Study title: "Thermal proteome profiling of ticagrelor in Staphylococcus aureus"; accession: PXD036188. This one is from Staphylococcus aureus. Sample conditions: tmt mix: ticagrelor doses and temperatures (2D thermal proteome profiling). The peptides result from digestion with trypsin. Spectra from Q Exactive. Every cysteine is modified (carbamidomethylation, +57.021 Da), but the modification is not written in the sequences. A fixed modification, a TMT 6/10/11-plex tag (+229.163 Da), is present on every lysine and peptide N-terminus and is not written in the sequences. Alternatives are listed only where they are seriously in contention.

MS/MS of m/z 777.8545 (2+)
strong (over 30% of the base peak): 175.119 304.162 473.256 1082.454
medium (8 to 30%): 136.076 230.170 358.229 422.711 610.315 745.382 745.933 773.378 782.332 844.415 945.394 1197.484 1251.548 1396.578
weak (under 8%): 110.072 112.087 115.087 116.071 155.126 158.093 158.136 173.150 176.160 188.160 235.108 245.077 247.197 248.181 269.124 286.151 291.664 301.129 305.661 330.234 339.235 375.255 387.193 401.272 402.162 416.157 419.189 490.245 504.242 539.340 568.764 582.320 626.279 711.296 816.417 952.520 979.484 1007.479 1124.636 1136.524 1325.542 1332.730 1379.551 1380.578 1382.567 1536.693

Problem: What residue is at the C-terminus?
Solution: Arginine, R.

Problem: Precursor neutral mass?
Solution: The neutral mass is 1553.694 Da, from (m/z − 1.00728) × 2.

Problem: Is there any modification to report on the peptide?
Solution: No, there is none to report.

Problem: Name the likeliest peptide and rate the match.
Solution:
- QDHYAYEDER, 99%

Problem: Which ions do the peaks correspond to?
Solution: 110.07 = H immonium | 112.09 = R-NH3 immonium | 136.08 = Y immonium | 158.09 = y1-NH3 | 175.12 = y1 | 230.17 = whole tag | 235.11 = internal YA | 245.08 = internal ED | 286.15 = y2-H2O | 301.13 = internal HY | 304.16 = y2 | 330.23 = a1 | 358.23 = b1 | 402.16 = y3-NH3 | 416.16 = internal DHY | 419.19 = y3 | 422.71 = b5^2 | 473.26 = b2 | 504.24 = b6^2 | 568.76 = b7^2 | 582.32 = a3 | 610.32 = b3 | 626.28 = b8^2 | 711.30 = y5 | 745.38 = a4 | 773.38 = b4 | 782.33 = y6 | 816.42 = a5 | 844.42 = b5 | 945.39 = y7 | 979.48 = a6 | 1007.48 = b6 | 1082.45 = y8 | 1136.52 = b7 | 1197.48 = y9 | 1251.55 = b8

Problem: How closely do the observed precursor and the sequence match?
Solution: Since the calculated m/z is 777.8547, the error works out to -0.3 ppm.

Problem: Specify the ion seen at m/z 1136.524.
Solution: m/z 1136.524 corresponds to b7, i.e. the first 7 residues (QDHYAYE), charge 1+.

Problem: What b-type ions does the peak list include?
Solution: b1, b2, b3, b4, b5, b6, b7 and b8.